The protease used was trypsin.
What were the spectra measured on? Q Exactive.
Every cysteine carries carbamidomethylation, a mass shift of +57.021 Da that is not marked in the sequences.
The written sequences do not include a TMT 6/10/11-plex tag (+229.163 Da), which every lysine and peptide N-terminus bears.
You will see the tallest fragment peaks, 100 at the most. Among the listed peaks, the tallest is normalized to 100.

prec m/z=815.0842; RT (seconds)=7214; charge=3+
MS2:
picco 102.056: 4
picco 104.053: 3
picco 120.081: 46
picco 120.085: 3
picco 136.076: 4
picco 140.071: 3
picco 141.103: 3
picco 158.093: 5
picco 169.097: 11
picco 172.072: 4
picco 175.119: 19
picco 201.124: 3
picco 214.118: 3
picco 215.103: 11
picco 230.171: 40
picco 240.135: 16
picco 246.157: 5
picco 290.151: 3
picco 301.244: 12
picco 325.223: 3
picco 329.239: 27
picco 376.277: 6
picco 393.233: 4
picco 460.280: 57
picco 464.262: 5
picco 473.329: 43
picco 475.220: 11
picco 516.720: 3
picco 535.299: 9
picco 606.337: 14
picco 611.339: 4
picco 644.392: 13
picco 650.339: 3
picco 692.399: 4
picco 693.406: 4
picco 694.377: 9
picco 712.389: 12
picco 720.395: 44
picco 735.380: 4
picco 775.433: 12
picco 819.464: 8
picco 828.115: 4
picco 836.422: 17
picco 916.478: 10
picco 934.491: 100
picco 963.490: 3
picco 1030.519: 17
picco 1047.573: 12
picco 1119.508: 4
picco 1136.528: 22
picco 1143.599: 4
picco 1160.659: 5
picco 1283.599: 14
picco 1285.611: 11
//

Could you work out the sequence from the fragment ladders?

Taking the precursor at m/z 815.0842 with its charge of 3+, we get a neutral mass of 2442.231 Da.

The y series is read from the C-terminus and starts from water plus a proton (19.018):
y1 175.119: +156.101 = R
y2 246.157: +71.038 = A
y4 464.262: +218.105 = tentatively A + F, order unknown
y5 535.299: +71.037 = A
y6 606.337: +71.038 = A
y7 735.380: +129.043 = E
y8 836.422: +101.042 = T
y? 1136.528: +300.106 = tentatively H + Y, or N + W, order unknown
y? 1283.599: +147.071 = F
Subtract the last y ion from the whole peptide (MH+): 1159.64 = residues left unassigned

Series: b; read from: N-terminus; start: a proton (1.007):
b1 329.239: +328.232 = V with the terminal +229.16
b2 460.280: +131.041 = M
b4 720.395: +260.115 = tentatively L/I + M(+15.99), or P + Y, order unknown
b5 819.464: +99.069 = V
b6 934.491: +115.027 = D
b7 1047.573: +113.082 = L/I
b8 1160.659: +113.086 = L/I

Partial sequence: VM(260.115 Da)VDLLF(300.106 Da)TEAA(218.105 Da)AR. L = Leu or Ile.

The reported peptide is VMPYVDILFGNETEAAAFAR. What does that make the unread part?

Gap 260.115 -> PY (260.116)
Gap 300.106 -> GNE (300.107)
Gap 218.105 -> AF (218.106)
Its calculated mass is 2442.246 Da, and the precursor gives 2442.231.

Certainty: very strong, 99%
Fragment matches: imm(E) at 102.06, imm(M) at 104.05, imm(F) at 120.08, imm(Y) at 136.08, y1-NH3 at 158.09, int(GN) at 172.07, y1 at 175.12, int(AAA) at 214.12, int(VD) at 215.10, intact tag at 230.17, y2 at 246.16, int(AAF) at 290.15, a1 at 301.24, b1 at 329.24, b2 at 460.28, y4 at 464.26, int(PYVD) at 475.22, y5 at 535.30, y6 at 606.34, a4 at 692.40, b4 at 720.40, y7 at 735.38, b5 at 819.46, y8 at 836.42, b6-H2O at 916.48, b6 at 934.49, b7 at 1047.57, y11-NH3 at 1119.51, y11 at 1136.53, b8 at 1160.66, y12 at 1283.60